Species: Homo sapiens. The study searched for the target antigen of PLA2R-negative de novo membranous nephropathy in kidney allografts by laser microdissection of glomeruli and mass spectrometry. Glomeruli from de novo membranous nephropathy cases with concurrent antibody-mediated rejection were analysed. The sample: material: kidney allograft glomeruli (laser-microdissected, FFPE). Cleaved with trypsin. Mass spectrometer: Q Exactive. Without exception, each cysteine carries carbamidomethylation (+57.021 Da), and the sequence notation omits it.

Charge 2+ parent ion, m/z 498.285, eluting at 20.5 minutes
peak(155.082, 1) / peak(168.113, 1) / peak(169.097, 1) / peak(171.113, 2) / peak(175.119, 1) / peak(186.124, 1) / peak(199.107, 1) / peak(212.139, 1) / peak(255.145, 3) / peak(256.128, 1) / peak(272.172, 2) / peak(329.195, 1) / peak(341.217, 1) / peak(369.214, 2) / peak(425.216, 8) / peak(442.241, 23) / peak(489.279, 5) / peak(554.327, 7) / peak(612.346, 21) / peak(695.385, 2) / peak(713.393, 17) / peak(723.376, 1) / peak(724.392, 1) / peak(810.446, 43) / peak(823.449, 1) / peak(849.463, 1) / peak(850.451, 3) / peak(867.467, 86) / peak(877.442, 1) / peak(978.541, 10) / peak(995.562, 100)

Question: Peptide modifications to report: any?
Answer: Yes, this peptide has oxidation on P7.

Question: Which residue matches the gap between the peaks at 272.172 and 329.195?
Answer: Gap: 57.023 | Match: glycine (G) | Residue mass: 57.021

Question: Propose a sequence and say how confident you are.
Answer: KGPTGLP(ox)GPR
Reliability: 0.90
Competing matches: nothing close

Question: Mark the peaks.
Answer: y1 = 175.119 | y2 = 272.172 | y3 = 329.195 | y4 = 442.241 | y6 = 612.346 | y7 = 713.393 | y8 = 810.446 | y9 = 867.467 | b2 = 186.124 | b6 = 554.327 | b8 = 724.392 | y2-NH3 = 255.145 | y4-NH3 = 425.216 | y7-H2O = 695.385 | y9-H2O = 849.463 | b2-H2O = 168.113 | b2-NH3 = 169.097 | prec-H2O^2+ = 489.279 | prec = 995.562 | internal GP = 155.082 | internal GL = 171.113 | internal PT = 199.107 | internal GPT = 256.128 | internal PTGL = 369.214

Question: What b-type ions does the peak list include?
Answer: b2, b6 and b8.

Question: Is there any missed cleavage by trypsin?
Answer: Cleavage was missed after K1, for a total of 1.